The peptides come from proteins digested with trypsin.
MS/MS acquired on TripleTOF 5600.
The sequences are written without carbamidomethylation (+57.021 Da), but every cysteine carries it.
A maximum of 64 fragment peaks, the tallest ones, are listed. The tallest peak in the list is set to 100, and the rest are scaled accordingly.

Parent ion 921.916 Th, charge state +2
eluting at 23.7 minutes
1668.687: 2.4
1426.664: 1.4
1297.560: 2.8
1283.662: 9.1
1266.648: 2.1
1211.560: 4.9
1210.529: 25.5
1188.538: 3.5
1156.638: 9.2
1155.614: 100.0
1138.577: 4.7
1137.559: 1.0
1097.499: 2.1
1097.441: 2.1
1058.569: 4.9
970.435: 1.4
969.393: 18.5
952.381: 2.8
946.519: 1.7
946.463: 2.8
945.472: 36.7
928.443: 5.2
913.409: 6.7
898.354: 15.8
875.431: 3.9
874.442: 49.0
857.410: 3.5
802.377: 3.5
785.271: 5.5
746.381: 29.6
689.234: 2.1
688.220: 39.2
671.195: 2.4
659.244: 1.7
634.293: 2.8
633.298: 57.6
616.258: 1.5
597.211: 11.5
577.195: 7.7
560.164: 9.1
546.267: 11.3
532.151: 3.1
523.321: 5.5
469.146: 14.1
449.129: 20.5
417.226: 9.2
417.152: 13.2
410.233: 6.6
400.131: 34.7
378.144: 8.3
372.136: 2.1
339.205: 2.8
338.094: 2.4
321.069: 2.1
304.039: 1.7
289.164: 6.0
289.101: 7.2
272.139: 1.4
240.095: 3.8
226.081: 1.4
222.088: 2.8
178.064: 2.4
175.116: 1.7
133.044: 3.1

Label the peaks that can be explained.
133.044  immonium C(cam)
175.116  y1
222.088  b2-H2O
240.095  b2
272.139  y2-NH3
289.164  y2
321.069  int(CC)
339.205  int(QPL)
372.136  a3
400.131  b3
417.226  y3
449.129  int(QCC)
546.267  y4
560.164  b4
616.258  y5-NH3
633.298  y5
671.195  b5-NH3
688.220  b5
746.381  y6
785.271  b6
802.377  y13 2+
857.410  y7-NH3
874.442  y7
898.354  b7
913.409  p-NH3 2+
928.443  y8-NH3
945.472  y8
952.381  b8-NH3
969.393  b8
1058.569  y9
1097.441  b9
1138.577  y10-NH3
1155.614  y10
1210.529  b10
1266.648  y11-NH3
1283.662  y11
1297.560  b11
1426.664  y12-NH3
1668.687  b14

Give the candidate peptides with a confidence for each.
(pyro)-QQCCQPLAQISEQNR, confident

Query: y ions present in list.
y1, y2, y3, y4, y5, y6, y7, y8, y9, y10, y11 and y13.

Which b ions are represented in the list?
b2, b3, b4, b5, b6, b7, b8, b9, b10, b11 and b14.

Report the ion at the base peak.
The identity of the m/z 1155.614 peak is y10: the last 10 residues (PLAQISEQNR), charge 1+.

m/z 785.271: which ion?
Ion b6 is the peak at m/z 785.271: the first 6 residues (QQCCQP), charge 1+.